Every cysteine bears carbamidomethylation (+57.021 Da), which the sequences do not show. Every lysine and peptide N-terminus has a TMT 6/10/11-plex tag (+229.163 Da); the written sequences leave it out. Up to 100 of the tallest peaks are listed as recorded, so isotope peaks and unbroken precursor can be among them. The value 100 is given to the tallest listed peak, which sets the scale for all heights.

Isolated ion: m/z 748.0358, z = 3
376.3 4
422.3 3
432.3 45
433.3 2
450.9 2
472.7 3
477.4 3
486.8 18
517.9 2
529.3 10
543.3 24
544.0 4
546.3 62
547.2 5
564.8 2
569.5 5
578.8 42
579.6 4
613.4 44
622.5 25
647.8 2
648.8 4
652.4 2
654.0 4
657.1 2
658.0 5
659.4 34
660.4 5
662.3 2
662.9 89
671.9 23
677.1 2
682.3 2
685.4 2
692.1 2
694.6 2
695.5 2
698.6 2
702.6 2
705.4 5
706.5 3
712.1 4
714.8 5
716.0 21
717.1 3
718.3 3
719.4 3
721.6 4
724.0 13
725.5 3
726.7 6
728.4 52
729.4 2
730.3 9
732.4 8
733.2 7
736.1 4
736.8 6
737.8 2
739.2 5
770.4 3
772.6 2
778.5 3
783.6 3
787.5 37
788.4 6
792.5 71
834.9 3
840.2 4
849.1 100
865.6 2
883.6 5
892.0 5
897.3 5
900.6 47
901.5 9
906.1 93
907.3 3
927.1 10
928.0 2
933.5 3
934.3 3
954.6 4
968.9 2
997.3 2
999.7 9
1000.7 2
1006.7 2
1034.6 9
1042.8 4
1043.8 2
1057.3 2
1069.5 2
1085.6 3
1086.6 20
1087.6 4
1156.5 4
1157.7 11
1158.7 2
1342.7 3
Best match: SDHGGCELASVLQLNPCR - near certain
PTMs: only the fixed ones; Calculated mass: 2241.0833 Da; Error: +1.0 ppm; Explained intensity: 79%; Cleavages seen: 10 of 17; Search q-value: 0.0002; Protein: DNA endonuclease RBBP8 (RBBP8, Q99708); Position in protein: 618-635; Stretches of unproven order: S1-H3, G4-E7, N15-C17
Fragment matches: 849.1: b14++; 906.1: y16++ or b15++; 662.9: b11-H2O++; 792.5: b13++; 546.3: y4+; 728.4: b12++; 900.6: y7+; 432.3: y3+ or b2+; 613.4: b10-H2O++; 578.8: b9++; 787.5: y6+; 659.4: y5+; 622.5: b10++; 543.3: b8++; 671.9: b11++; 1086.6: y9+; 486.8: b7++; 1157.7: y10+; 529.3: y4-NH3+; 999.7: y8+; 901.5: y7+ isotope; 1034.6: b17++; 788.4: y6+ isotope; 547.2: y4+ isotope; 569.5: b3+; 883.6: y7-NH3+; 660.4: y5+ isotope; 1156.5: b9+; 1087.6: y9+ isotope; 770.4: y6-NH3+; 1342.7: b11+; 1085.6: b8+; 1158.7: y10+ isotope; 1000.7: y8+ isotope

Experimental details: The biological material was derived from Homo sapiens. Sample conditions: run type: fraction series; strain: Jurkat; material: cells; health: T-cell acute lymphoblastic leukemia cell line; time: 4 hours; tmt channels: vehicle (DMSO) x3, ALV1 1 µM, ALV2 1 µM; fraction: 24. Digest: trypsin. How were the spectra acquired? On Orbitrap Fusion Lumos, using CID. The fragment scans are low resolution (about ±0.5 m/z).